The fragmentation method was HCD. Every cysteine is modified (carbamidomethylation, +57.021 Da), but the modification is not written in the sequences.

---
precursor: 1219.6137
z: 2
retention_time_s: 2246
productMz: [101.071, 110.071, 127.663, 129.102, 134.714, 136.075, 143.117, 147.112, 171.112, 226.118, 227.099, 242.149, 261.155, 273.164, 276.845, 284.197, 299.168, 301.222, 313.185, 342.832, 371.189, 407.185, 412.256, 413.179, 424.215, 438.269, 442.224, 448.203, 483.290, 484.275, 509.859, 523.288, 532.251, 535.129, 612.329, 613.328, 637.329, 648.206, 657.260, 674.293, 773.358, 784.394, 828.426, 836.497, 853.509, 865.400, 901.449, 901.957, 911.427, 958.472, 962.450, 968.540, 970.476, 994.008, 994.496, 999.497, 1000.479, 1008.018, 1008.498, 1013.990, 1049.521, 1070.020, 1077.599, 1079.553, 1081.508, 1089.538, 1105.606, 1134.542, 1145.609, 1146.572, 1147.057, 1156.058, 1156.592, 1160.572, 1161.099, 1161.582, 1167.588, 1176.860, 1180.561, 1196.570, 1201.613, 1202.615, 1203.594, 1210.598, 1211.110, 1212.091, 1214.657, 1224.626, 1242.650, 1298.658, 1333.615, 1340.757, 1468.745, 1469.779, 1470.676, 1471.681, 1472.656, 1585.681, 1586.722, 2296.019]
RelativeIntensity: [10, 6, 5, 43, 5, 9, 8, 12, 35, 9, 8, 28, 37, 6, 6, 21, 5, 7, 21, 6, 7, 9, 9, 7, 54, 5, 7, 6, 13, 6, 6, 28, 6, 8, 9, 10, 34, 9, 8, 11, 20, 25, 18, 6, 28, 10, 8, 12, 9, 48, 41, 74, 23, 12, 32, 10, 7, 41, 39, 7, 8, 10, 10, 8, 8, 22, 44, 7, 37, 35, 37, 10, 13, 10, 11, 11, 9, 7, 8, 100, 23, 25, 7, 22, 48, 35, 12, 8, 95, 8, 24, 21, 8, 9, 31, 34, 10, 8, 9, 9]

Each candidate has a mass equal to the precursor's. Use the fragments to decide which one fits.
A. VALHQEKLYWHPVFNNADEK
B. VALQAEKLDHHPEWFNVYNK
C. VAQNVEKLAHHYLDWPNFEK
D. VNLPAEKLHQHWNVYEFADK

Answer: B (VALQAEKLDHHPEWFNVYNK). Matches (b and y ions) = 5 for A, 27 for B, 6 for C and 2 for D.

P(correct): 99%
What each peak is:
147.112 → y1
261.155 → y2
424.215 → y3
523.288 → y4
637.329 → y5
784.394 → y6
970.476 → y7
1196.570 → y9
1333.615 → y10
1470.676 → y11
1013.990 → y16++
1134.542 → y18++
171.112 → b2
284.197 → b3
412.256 → b4
483.290 → b5
612.329 → b6
853.509 → b8
968.540 → b9
1105.606 → b10
1242.650 → b11
1468.745 → b13
901.449 → b15++
958.472 → b16++
1008.018 → b17++
1089.538 → b18++
1146.572 → b19++
129.102 → y1-H2O
407.185 → y3-NH3
1081.508 → y8-H2O
1161.582 → y19-NH3++
836.497 → b8-NH3
1224.626 → b11-H2O
613.328 → b11-NH3++
999.497 → b17-NH3++
143.117 → a2
1077.599 → a10
1214.657 → a11
1210.598 → parent-H2O++
1211.110 → parent-NH3++
242.149 → LQ internal
313.185 → ALQ internal
413.179 → PEW internal
674.293 → PEWFN internal
773.358 → PEWFNV internal
101.071 → Imm-Q
110.071 → Imm-H
136.075 → Imm-Y
901.957 → b15++ 13C
1471.681 → y11 13C